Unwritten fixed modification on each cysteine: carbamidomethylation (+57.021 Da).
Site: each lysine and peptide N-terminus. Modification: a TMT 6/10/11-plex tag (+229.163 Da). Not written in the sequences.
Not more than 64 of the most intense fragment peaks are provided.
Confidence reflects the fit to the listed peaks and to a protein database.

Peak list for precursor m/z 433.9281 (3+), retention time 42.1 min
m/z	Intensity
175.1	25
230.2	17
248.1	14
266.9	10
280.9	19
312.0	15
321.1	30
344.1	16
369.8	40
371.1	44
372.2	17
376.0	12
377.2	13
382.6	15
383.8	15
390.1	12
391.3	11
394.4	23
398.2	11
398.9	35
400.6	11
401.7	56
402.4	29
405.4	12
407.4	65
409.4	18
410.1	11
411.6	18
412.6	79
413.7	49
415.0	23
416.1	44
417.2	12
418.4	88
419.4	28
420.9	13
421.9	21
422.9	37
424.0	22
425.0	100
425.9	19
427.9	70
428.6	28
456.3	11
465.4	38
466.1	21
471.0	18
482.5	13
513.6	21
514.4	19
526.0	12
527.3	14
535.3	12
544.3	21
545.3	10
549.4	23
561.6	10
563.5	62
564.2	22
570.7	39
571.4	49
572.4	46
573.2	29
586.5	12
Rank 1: RISQSQPVR (confidence 0.50)
Peak annotations: {"175.1": "y_1", "371.1": "y_3", "401.7": "y_7²⁺ or b_5²⁺", "427.9": "prec-H2O³⁺", "465.4": "b_6²⁺", "563.5": "b_8²⁺"}

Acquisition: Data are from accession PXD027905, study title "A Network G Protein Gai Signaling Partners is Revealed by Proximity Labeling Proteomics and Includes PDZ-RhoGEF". The sample comes from Homo sapiens. Protein cleavage by trypsin. Instrument used: Orbitrap Fusion. Fragmentation used: CID. Low-resolution MS/MS; allow 0.5 m/z on fragment masses.